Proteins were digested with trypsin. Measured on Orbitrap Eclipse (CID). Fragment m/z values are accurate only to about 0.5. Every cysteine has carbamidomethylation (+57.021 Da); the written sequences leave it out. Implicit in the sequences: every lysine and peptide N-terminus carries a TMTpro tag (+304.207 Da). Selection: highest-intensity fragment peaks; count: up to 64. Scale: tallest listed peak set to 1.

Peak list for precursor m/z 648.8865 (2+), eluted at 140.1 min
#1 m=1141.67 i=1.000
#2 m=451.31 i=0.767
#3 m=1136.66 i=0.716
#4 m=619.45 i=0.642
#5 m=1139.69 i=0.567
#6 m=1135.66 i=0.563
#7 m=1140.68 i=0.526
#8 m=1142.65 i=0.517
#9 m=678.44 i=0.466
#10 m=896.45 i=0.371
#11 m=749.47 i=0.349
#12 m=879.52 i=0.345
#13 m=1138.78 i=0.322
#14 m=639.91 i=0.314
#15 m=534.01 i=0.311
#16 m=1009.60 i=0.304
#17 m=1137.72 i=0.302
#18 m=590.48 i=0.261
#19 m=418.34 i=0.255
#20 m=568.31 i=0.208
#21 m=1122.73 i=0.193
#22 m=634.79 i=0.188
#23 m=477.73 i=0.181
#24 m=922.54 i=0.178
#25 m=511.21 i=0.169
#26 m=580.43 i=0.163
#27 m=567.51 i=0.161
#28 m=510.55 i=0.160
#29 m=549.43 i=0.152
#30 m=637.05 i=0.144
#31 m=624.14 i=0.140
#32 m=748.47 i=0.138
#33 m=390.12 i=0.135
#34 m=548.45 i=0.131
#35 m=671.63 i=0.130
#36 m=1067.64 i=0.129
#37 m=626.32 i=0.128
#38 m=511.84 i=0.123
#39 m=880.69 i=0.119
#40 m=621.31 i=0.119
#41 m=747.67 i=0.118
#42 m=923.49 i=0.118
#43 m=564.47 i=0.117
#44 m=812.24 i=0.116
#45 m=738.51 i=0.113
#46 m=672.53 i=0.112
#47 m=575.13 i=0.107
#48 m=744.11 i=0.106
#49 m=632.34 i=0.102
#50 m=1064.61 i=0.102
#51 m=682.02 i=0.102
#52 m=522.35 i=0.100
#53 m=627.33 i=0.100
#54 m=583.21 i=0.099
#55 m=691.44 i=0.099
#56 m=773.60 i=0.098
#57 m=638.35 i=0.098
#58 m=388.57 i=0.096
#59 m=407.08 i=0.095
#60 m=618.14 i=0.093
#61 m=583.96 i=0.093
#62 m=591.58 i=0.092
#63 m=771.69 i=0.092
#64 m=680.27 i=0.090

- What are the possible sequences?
  LMEAFILR (firm, 99%)

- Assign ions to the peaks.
  418.34	b1
548.45	y4
549.43	b2
619.45	y5
639.91	precursor-H2O^2
678.44	b3
748.47	y6
749.47	b4
879.52	y7
880.69	y7 iso1
896.45	b5
1009.60	b6
1122.73	b7

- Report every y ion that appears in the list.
  y4, y5, y6 and y7.

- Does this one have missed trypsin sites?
  The peptide contains none.

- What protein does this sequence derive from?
  Cytoplasmic tRNA 2-thiolation protein 2 (CTU2, Q2VPK5), residues 345 to 352.